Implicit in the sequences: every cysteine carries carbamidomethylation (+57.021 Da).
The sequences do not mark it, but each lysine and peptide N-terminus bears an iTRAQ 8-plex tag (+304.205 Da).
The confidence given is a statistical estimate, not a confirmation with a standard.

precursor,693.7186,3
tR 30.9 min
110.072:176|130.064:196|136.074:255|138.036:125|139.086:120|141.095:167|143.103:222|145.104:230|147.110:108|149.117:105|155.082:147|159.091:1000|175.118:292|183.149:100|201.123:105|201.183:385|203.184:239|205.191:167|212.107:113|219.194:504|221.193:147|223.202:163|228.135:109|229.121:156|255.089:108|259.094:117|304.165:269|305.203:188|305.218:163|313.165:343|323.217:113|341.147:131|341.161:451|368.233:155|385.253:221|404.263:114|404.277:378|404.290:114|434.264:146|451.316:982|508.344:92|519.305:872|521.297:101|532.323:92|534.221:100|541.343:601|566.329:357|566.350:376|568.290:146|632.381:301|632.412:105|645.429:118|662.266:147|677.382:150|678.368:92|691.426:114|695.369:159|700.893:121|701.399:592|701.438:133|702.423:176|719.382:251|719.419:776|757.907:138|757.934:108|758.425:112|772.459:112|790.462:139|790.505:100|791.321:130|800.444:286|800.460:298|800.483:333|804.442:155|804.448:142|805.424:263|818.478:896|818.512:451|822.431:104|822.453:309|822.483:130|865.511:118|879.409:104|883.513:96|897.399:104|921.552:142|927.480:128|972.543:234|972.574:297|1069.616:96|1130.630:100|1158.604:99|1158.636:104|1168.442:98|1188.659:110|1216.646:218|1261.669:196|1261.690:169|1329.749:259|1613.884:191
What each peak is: 451.316: y1+; 566.350: y2+; 822.453: y4+; 1261.690: y8+; 404.277: b1+; 519.305: b2+; 632.381: b3+; 719.419: b4+; 818.478: b5+; 972.574: b7+; 1158.636: b8+; 677.382: y3-NH3+; 804.448: y4-H2O+; 805.424: y4-NH3+; 701.399: b4-H2O+; 800.483: b5-H2O+; 691.426: a4+; 341.161: int(PGW); 159.091: W immonium
Candidate sequences: {"VDLSVPGWVQQDK": 0.99}
Calculated mass: 2078.1622 Da | Explained intensity: 38% | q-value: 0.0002 | Order not fixed by the main ion series: P6-G7

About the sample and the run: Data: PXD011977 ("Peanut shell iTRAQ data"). Sample origin: Arachis hypogaea. Sample details: run type: fraction series; material: shell; extract: high-pH reversed-phase peptide fraction; itraq channels: mixed treatment conditions. Proteolysis: trypsin. The instrument in this experiment was TripleTOF 5600.